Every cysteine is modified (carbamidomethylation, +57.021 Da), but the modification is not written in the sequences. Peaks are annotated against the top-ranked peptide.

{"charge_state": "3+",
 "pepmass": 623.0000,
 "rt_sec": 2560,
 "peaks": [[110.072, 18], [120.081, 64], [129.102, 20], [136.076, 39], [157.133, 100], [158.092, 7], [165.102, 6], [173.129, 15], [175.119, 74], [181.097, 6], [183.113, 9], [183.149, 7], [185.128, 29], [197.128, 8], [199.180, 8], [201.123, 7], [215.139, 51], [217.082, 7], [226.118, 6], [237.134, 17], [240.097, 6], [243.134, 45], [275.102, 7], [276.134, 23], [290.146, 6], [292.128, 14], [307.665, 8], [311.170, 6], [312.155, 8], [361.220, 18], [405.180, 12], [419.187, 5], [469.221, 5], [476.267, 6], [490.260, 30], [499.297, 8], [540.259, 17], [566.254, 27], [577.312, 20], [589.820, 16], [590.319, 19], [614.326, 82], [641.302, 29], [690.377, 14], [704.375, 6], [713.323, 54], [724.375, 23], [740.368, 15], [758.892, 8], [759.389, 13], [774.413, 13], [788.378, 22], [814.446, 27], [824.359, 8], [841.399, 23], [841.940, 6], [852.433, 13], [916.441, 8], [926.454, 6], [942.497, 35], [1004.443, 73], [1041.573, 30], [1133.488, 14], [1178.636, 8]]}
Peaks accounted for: y1 +R at 175.119; y2 +D at 290.146; y5 +PQV at 614.326; y5 2+ at 307.665; y7 +SL at 814.446; y8 +Q at 942.497; y9 +V at 1041.573; y10 +H at 1178.636; y10 2+ at 589.820; b2 +AI at 185.128; y1-NH3 at 158.092; y13-H2O 2+ at 758.892; y13-NH3 2+ at 759.389; a2 at 157.133; internal FQE at 405.180; Imm-H at 110.072; Imm-F at 120.081; y10 2+ iso1 at 590.319
Proposed peptide: AIFQEVHVQSLPQVDR at M+1 (highly likely, 90%)
Modified residues: none | Molecular formula: C83H132N24O25 | Theoretical neutral mass: 1864.9795 Da | Source protein: MMS19 nucleotide excision repair protein homolog (MMS19, Q96T76) | Organism: Homo sapiens

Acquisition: The sample was obtained from Homo sapiens. Digestion enzyme: trypsin. Fragmentation: HCD.